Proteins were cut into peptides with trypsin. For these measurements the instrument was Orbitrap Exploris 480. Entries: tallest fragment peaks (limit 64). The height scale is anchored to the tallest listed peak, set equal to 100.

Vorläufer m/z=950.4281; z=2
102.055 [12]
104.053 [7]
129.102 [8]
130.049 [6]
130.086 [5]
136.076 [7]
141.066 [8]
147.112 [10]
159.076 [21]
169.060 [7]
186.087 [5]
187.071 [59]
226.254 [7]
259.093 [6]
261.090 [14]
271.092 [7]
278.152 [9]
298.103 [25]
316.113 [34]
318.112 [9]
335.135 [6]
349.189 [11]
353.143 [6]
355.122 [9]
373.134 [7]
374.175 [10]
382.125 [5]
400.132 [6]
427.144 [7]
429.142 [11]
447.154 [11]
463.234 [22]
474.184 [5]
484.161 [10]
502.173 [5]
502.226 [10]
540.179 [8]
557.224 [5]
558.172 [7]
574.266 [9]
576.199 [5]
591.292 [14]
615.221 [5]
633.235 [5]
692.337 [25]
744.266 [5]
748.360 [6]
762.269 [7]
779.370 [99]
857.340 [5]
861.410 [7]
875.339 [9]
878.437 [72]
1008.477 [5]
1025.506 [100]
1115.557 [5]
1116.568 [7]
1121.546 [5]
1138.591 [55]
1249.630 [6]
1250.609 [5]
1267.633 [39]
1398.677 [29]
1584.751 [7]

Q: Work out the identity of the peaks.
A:
y1+: 147.112
y2+: 278.152
y3+: 349.189
y4+: 463.234
y5+: 591.292
y6+: 692.337
y7+: 779.370
y8+: 878.437
y9+: 1025.506
y10+: 1138.591
y11+: 1267.633
y12+: 1398.677
y14+: 1584.751
b2+: 187.071
b3+: 316.113
b4+: 373.134
b5+: 502.173
b8+: 875.339
y1-H2O+: 129.102
y1-NH3+: 130.086
y5-NH3+: 574.266
y8-NH3+: 861.410
y9-NH3+: 1008.477
y11-H2O+: 1249.630
y11-NH3+: 1250.609
b2-H2O+: 169.060
b3-H2O+: 298.103
b4-H2O+: 355.122
b5-H2O+: 484.161
b8-H2O+: 857.340
a2+: 159.076
a5+: 474.184
int(NA): 186.087
int(EE): 259.093
int(EM): 261.090
int(GEM): 318.112
int(MEL): 374.175
int(EGEM): 447.154
imm. E: 102.055
imm. M: 104.053

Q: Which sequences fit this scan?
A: GEEGEMELFVSTQNAMK (99%)

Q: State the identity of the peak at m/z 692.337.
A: m/z 692.337 is assigned as y6+, that is, the last 6 residues (TQNAMK), charge 1+.